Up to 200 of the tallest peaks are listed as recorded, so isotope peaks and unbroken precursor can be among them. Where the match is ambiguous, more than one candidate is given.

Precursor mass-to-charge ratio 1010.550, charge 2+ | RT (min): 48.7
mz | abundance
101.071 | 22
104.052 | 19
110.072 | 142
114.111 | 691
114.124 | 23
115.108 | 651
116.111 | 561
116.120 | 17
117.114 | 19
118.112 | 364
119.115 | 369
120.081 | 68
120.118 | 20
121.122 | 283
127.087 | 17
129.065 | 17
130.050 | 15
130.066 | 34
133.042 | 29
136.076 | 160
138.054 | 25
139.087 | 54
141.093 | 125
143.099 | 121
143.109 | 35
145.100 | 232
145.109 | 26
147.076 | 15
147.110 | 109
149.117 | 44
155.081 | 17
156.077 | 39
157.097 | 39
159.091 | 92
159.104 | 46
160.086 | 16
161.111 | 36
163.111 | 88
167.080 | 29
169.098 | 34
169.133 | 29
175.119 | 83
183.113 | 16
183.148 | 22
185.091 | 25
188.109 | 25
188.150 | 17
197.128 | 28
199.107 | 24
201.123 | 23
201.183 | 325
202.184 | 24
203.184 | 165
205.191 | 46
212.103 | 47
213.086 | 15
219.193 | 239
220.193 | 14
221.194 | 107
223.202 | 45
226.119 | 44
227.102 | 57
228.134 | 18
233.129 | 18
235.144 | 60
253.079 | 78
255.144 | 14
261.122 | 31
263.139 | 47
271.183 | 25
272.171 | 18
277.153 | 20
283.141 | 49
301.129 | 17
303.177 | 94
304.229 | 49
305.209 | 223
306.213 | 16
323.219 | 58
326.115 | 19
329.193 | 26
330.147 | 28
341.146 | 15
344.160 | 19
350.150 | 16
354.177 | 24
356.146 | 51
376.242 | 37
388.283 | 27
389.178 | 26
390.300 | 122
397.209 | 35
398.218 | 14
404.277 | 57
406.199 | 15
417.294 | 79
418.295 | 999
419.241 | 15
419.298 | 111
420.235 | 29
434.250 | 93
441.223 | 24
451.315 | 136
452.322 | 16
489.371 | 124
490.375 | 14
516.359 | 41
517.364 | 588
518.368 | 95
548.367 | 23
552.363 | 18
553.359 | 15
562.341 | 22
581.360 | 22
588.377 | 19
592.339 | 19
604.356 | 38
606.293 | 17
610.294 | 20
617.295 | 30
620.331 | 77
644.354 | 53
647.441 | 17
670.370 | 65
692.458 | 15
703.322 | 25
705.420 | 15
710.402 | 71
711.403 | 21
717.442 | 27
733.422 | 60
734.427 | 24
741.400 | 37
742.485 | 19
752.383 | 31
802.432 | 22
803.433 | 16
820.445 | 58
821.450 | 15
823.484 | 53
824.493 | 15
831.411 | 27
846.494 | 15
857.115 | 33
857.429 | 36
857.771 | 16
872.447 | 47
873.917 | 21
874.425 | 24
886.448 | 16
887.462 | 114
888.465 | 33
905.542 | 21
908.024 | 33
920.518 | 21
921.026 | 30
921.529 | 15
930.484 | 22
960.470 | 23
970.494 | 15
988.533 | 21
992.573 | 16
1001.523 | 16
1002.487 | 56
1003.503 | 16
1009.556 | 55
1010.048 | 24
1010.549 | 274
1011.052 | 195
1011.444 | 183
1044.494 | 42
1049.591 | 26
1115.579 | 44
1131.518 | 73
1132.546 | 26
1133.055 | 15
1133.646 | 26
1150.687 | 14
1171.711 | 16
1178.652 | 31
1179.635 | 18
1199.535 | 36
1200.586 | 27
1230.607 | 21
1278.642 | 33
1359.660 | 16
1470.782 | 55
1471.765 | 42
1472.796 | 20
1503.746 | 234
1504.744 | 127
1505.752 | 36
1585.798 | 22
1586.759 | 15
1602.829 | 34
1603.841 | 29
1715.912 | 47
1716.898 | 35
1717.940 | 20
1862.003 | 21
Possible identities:
- [+304.2054]-LVPQYLDK[+304.2054]EC[+57.0215]F, probability 0.98
Mods: an iTRAQ 8-plex tag on the N-terminus, an iTRAQ 8-plex tag on K8 and carbamidomethylation on C10
Formula: C79[13C]14H146N20[15N]2O25S
Calculated monoisotopic mass: 2019.0961 Da
Species: Penaeus vannamei
Neutral mass: 2019.085 Da
Cleavage: one end was not made by the enzyme
Annotation: imm Q at 101.071, tag reporter at 114.111, tag reporter at 115.108, tag reporter at 116.111, tag reporter at 116.120, tag reporter at 117.114, tag reporter at 118.112, tag reporter at 119.115, tag reporter at 120.118, tag reporter at 121.122, imm C(cam) at 133.042, imm Y at 136.076, y2 at 326.115, a1 at 390.300, b1 at 418.295, b1 13C at 419.298, a2 at 489.371, a2 13C at 490.375, b2 at 517.364, b2 13C at 518.368, internal PQYLD at 617.295, b4 at 742.485, y9++ at 752.383, y4 at 887.462, y4 13C at 888.465, b5 at 905.542, y5 at 1002.487, internal PQYLDK[+304.2054] at 1049.591, y6 at 1115.579, b7 at 1133.646, y7 at 1278.642, y9 at 1503.746, y9 13C at 1504.744, y9 13C2 at 1505.752, y10-NH3 at 1585.798, y10 at 1602.829, y10 13C at 1603.841

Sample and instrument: The sample was prepared from Penaeus vannamei. The digest was prepared with trypsin. What were the spectra measured on? Q Exactive HF.